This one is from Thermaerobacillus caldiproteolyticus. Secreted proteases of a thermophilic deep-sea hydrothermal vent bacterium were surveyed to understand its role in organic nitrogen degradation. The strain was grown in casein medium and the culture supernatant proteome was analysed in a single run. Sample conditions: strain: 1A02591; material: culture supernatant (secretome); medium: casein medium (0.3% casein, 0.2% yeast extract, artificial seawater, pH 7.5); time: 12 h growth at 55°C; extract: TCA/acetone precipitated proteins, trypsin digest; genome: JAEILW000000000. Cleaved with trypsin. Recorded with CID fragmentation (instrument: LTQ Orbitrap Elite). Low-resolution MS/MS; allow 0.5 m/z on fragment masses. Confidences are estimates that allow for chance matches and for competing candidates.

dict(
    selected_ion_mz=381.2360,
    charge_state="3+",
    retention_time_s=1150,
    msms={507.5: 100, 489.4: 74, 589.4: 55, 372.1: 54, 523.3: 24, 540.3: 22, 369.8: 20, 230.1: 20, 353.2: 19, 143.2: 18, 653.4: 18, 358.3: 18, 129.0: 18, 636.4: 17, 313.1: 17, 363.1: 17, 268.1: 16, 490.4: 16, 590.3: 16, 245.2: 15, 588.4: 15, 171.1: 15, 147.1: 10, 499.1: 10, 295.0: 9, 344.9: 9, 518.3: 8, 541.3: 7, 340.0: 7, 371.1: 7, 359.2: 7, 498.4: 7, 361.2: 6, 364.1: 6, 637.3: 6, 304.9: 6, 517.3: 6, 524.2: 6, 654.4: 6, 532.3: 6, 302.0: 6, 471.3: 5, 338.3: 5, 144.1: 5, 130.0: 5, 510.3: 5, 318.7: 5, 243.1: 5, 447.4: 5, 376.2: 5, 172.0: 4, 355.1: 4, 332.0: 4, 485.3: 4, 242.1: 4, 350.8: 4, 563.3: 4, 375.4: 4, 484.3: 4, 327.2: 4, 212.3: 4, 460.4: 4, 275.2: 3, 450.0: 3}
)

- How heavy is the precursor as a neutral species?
  Take the m/z, subtract 1.00728, multiply what remains by 3, and you get 1140.686 Da.

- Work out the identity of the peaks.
  147.1 [y1], 245.2 [y4++], 275.2 [y2], 355.1 [b3], 358.3 [y3-H2O], 376.2 [y3], 489.4 [y4], 490.4 [y4 iso1], 507.5 [y9++], 540.3 [b5], 541.3 [b5 iso1], 653.4 [b6], 654.4 [b6 iso1]

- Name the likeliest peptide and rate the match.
  KPEQGLITKK [almost certain]

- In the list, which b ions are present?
  b3, b5 and b6.

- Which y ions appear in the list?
  y1, y2, y3, y4 and y9.